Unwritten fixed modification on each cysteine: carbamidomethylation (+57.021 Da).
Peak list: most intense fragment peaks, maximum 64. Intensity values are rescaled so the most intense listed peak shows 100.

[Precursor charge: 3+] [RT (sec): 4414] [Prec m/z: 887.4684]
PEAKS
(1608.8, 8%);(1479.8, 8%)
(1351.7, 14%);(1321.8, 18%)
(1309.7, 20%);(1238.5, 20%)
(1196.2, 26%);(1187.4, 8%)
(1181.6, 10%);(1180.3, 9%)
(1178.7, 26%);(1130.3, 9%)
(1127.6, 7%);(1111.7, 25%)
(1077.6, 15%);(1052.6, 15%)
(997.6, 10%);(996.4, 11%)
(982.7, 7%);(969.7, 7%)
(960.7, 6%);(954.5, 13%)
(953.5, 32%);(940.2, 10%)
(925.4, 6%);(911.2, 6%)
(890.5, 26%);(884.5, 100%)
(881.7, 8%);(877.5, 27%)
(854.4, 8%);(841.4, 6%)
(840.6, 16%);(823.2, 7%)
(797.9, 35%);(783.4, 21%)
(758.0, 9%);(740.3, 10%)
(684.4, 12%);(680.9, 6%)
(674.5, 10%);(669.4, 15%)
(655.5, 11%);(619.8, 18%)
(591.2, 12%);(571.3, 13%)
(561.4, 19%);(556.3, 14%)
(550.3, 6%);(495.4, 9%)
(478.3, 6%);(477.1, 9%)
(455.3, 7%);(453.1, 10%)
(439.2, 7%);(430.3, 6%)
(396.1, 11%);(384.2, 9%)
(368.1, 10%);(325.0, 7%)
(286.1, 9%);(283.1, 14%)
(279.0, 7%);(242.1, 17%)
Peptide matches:
* QPVHHAAVLGLEVMEK(+8)ENLEGVSR(+10) (leaning, 80%)
Labelled peaks: 325.0 b3, 571.3 a5, 655.5 y11^2, 840.6 b8, 841.4 b8+i, 854.4 y15^2, 881.7 precursor-18^3, 911.2 y16^2, 953.5 b9, 954.5 b9+i, 960.7 y17^2, 982.7 a10, 996.4 y18^2 or b18^2, 1052.6 b19^2, 1178.7 y10, 1238.5 b23^2, 1309.7 y11, 1351.7 b13

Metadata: Species of origin: Homo sapiens. Sample conditions: strain: HEK293 Flp-In T-REx; material: whole cell lysate; medium: SILAC DMEM high glucose with 10% dialyzed FBS; time: 72 h after siRNA transfection; silac mix: TRABD siRNA versus non-targeting siRNA. Protease for the digest: trypsin. Fragmentation was carried out by HCD, with Orbitrap Ascend as the instrument. Fragment tolerance: 0.5 m/z.